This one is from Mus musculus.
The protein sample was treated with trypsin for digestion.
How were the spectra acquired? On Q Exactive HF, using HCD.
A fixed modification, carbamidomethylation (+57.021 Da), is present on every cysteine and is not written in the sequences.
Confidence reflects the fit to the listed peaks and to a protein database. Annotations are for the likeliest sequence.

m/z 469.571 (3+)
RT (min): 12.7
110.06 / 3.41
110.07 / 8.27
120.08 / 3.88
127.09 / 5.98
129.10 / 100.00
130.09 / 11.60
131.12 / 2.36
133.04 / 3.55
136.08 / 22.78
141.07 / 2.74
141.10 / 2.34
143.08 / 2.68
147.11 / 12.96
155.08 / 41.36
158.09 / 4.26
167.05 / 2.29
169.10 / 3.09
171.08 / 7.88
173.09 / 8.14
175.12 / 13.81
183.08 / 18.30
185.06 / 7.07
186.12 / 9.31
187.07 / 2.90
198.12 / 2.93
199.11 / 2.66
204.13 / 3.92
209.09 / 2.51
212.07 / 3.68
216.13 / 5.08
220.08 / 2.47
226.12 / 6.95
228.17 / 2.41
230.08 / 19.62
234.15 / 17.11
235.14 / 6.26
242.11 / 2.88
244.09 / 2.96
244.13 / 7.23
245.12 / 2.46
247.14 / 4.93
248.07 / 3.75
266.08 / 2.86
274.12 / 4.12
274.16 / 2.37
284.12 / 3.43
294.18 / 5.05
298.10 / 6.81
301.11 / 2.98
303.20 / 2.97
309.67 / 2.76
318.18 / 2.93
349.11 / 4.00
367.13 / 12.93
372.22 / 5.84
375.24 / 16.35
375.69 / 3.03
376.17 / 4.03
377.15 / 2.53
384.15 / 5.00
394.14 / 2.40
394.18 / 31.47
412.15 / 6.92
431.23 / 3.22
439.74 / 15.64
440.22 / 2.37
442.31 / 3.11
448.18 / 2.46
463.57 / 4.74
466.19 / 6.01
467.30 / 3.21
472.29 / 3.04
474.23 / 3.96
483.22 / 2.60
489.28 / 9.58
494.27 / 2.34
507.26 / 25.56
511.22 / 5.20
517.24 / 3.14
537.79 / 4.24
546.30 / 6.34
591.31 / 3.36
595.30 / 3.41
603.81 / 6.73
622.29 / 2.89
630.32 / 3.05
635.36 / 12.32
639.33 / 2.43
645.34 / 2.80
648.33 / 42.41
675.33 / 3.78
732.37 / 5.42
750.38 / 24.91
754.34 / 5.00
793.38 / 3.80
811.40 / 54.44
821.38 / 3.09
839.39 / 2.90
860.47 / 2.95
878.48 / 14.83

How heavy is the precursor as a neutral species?
1405.691 Da, the result of (m/z minus 1.00728) times 3.

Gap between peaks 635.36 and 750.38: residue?
The separation is 115.02, consistent with aspartate (D) at residue mass 115.03.

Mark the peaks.
129.10 = y1-18, 130.09 = y1-17, 133.04 = immonium C(cam), 147.11 = y1, 173.09 = a2, 183.08 = b2-18, 216.13 = y2-18, 234.15 = y2, 298.10 = b3-18, 301.11 = int. ADN, 309.67 = y5-17(2+), 318.18 = y5(2+), 372.22 = int. KDK, 375.69 = y6(2+), 376.17 = y3-18, 377.15 = y3-17, 394.18 = y3, 412.15 = b4-18, 431.23 = y7-17(2+), 439.74 = y7(2+), 463.57 = precursor-18(3+), 489.28 = y8(2+), 507.26 = y4, 511.22 = b5-18, 517.24 = int. DKLC, 537.79 = y9-17(2+), 546.30 = y9(2+), 595.30 = y10-17(2+), 603.81 = y10(2+), 622.29 = b11-17(2+), 630.32 = y11-18(2+), 635.36 = y5, 639.33 = y11(2+), 732.37 = y6-18, 750.38 = y6, 754.34 = b7-18, 860.47 = y7-18, 878.48 = y7

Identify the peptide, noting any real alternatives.
EADNVKDKLCSK
Match confidence: almost certain